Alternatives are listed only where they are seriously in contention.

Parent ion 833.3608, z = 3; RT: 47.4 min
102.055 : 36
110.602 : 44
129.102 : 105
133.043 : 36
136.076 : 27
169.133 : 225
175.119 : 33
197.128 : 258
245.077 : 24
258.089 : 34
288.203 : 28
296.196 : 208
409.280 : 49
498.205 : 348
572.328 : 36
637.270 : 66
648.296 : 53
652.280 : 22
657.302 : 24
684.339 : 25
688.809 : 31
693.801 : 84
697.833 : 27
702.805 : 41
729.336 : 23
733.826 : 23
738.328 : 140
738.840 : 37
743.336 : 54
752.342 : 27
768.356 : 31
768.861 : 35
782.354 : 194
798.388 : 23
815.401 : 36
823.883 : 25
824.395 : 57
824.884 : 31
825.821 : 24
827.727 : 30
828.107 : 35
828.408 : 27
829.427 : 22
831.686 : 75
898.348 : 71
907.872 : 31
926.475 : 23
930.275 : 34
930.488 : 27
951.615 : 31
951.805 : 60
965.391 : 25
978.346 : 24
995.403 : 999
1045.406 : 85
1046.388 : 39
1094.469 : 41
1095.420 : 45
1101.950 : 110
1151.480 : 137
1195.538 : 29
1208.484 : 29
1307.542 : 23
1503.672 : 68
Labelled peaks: y9 at 995.403; y9^2 at 498.205; b2 at 197.128; a2 at 169.133; b3 at 296.196; y7 at 738.328; y20^2 at 1151.480; y19^2 at 1101.950; y18^2 at 1045.406; b12-H2O^2 at 693.801; y8 at 898.348; b13 at 1503.672; y6 at 637.270; b13-H2O^2 at 743.336; b4 at 409.280; y10 at 1094.469; b12^2 at 702.805; C(cam) immonium at 133.043; internal PC[Carbamidomethyl] at 258.089; y1 at 175.119; y16^2 at 907.872; b13^2 at 752.342; y17^2 at 965.391; b6 at 684.339; b8 at 926.475; b7 at 798.388; b11^2 at 652.280
Ranked matches: {"PVVIC[Carbamidomethyl]DNKC[Carbamidomethyl]GC[Carbamidomethyl]TVPC[Carbamidomethyl]TGGSTC[Carbamidomethyl]R": "high"}
Calculated mass: 2497.0640 Da
Error: -1.4 ppm
Explained intensity: 69%
Cleavages seen: 14 of 21
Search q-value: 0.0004
Neutral mass: 2497.061 Da
Stretches of unproven order: P1-V2, C9-C11, G17-C21

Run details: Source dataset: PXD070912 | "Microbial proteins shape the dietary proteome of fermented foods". Metaproteomic survey of 17 fermented foods, each analysed in triplicate, to measure how much microbial protein contributes to the food proteome. This subset holds three tempeh runs. Sample details: material: tempeh; extract: SDS lysate, S-Trap tryptic peptides. The protein sample was treated with trypsin for digestion. The fragmentation method was HCD, and the measurements were made on Orbitrap Exploris 480.